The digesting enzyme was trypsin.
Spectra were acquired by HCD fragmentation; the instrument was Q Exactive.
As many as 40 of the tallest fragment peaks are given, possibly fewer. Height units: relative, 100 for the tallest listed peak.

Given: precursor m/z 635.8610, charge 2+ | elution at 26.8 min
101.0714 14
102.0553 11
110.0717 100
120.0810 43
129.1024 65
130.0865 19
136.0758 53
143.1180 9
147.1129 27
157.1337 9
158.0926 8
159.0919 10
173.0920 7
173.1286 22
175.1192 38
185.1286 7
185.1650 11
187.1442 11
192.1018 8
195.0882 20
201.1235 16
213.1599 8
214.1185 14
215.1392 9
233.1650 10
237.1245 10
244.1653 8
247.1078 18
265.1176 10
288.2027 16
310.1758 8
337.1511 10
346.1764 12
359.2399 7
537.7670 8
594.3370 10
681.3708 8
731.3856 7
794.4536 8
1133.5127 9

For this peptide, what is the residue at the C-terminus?
Lysine (K).

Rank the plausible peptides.
YTVLISPHVNK - 0.99

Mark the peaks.
110.07 imm. H; 129.10 y1-H2O; 130.09 y1-NH3; 136.08 imm. Y; 147.11 y1; 237.12 a2; 247.11 b2-H2O; 265.12 b2; 346.18 b3-H2O; 594.34 y5; 681.37 y6; 794.45 y7

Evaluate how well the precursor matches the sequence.
By calculation the m/z is 635.8613, which means an error of -0.5 ppm.

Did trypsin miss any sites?
None were missed.

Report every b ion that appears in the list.
b2.